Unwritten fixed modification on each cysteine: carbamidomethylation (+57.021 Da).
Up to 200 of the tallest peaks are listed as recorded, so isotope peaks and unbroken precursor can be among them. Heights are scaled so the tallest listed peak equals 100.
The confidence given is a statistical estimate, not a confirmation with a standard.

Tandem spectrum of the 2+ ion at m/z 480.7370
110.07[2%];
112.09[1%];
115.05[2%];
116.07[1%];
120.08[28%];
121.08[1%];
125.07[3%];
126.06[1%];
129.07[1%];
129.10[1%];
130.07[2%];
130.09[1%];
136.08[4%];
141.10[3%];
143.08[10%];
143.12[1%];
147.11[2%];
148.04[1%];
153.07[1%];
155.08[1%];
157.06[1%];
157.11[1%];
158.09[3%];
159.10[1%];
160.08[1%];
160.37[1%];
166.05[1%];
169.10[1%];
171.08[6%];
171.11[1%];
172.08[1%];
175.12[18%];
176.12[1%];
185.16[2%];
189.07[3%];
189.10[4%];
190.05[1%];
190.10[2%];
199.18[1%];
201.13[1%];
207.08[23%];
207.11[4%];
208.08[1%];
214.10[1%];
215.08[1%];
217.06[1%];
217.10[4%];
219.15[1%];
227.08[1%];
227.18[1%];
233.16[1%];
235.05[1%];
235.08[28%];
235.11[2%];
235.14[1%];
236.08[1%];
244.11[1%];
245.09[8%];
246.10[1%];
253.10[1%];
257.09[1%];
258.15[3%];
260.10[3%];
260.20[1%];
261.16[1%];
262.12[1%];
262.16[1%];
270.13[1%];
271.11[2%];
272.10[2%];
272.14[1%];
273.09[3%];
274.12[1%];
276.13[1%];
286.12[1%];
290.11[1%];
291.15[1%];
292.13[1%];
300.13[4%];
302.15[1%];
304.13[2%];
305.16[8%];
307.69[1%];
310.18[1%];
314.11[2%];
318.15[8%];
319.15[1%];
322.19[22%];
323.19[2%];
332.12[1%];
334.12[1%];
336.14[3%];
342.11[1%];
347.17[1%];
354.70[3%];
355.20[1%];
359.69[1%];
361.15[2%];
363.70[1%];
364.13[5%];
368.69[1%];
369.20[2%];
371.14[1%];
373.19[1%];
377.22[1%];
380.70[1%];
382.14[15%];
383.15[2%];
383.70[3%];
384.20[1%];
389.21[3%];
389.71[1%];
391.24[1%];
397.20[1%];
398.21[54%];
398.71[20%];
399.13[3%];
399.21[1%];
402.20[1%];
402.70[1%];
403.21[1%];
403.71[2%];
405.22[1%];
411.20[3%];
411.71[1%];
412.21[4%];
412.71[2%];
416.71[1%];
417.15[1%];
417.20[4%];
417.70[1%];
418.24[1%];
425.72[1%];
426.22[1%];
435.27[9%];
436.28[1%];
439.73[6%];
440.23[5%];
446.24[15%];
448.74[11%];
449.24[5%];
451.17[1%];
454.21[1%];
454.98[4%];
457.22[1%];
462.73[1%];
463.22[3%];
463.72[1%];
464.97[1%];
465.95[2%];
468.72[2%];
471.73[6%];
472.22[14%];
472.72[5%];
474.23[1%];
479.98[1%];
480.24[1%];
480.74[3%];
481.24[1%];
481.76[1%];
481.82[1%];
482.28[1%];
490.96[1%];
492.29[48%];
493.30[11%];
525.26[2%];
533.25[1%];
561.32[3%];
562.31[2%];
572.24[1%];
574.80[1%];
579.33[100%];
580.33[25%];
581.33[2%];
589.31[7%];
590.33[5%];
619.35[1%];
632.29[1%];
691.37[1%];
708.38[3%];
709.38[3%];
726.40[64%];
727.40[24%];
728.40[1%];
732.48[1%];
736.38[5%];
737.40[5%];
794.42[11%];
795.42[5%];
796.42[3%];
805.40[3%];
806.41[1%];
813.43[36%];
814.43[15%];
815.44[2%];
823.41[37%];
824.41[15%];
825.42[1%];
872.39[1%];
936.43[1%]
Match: M[Oxidation]SFSGIFR 0.99
Theoretical neutral mass: 959.4535 Da
Precursor mass error: +6.2 ppm
Matched intensity: 68%
Bond coverage: 7 of 7
Source protein: 5'-AMP-activated protein kinase subunit gamma-2 (PRKAG2, Q9UGJ0)
Location: 121-128
Protein's organism: Homo sapiens
Measured neutral mass: 959.459 Da
Fragment assignments: 112.09 immonium R-NH3, 120.08 immonium F, 121.08 immonium F isotope, 143.12 internal-GI-CO, 157.11 y1-H2O, 158.09 y1-NH3, 159.10 y1-NH3 isotope, 171.08 b2-CH4SO, 171.11 internal-GI, 175.12 y1, 176.12 y1 isotope, 207.08 a2, 208.08 a2 isotope, 217.06 b2-H2O, 217.10 internal-SF-H2O, 233.16 internal-IF-CO, 235.08 b2, 235.11 internal-SF, 236.08 b2 isotope, 258.15 internal-SGI, 261.16 internal-IF, 274.12 internal-FSG-H2O, 292.13 internal-FSG, 305.16 y2-NH3, 318.15 b3-CH4SO, 319.15 b3-CH4SO isotope, 322.19 y2, 323.19 y2 isotope, 354.70 y6-H2O 2+, 355.20 y6-H2O 2+ isotope, 363.70 y6 2+, 364.13 b3-H2O, 382.14 b3, 383.15 b3 isotope, 398.21 y7-H2O 2+, 398.71 y7-H2O 2+ isotope, 399.21 y7-H2O 2+ 2nd isotope, 405.22 internal-FSGI, 435.27 y3, 436.28 y3 isotope, 448.74 precursor-CH4SO 2+, 449.24 precursor-CH4SO 2+ isotope, 451.17 b4-H2O, 471.73 precursor-H2O 2+, 472.22 precursor-NH3 2+, 472.72 precursor-NH3 2+ isotope, 480.74 precursor 2+, 481.24 precursor 2+ isotope, 492.29 y4, 493.30 y4 isotope, 561.32 y5-H2O, 562.31 y5-NH3, 579.33 y5, 580.33 y5 isotope, 581.33 y5 2nd isotope, 708.38 y6-H2O, 726.40 y6, 727.40 y6 isotope, 728.40 y6 2nd isotope, 813.43 y7, 814.43 y7 isotope, 815.44 y7 2nd isotope

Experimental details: Sample origin: Homo sapiens. Enzyme used for proteolysis: trypsin. Fragmentation type: HCD.